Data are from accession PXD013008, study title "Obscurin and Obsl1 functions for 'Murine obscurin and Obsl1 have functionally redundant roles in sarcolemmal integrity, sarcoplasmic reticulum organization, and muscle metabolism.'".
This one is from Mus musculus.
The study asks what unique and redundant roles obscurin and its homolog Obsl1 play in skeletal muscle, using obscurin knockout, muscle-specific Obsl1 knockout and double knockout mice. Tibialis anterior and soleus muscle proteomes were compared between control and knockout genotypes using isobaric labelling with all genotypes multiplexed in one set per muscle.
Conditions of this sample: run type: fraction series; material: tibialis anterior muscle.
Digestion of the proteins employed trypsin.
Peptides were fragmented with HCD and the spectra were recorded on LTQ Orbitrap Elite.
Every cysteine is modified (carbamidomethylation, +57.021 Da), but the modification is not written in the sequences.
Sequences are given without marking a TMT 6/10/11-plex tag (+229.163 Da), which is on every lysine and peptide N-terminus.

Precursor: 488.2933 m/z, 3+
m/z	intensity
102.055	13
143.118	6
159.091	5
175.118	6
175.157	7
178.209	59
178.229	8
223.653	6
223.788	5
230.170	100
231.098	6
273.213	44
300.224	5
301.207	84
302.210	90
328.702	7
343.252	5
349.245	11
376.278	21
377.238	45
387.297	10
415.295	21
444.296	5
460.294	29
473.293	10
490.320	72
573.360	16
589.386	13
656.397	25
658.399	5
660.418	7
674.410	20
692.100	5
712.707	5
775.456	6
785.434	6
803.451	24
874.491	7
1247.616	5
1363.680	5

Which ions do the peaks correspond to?
376.278 y1 +K, 490.320 y2 +N, 589.386 y3 +V, 660.418 y4 +A, 377.238 b1 +F, 573.360 b3 +PV, 674.410 b4 +T, 803.451 b5 +E, 874.491 b6 +A, 473.293 y2-NH3, 656.397 b4-H2O, 785.434 b5-H2O, 349.245 a1, 775.456 a5, 102.055 imm E, 230.170 whole tag

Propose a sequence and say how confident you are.
FPVTEAVNK
Match confidence: high

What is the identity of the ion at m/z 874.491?
The ion observed at m/z 874.491 is b6. It represents the first 6 residues (FPVTEA), charge 1+.

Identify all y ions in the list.
y1, y2, y3 and y4.

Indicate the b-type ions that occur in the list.
b1, b3, b4, b5 and b6.

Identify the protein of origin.
Plectin (Plec, Q9QXS1), residues 4474 to 4482.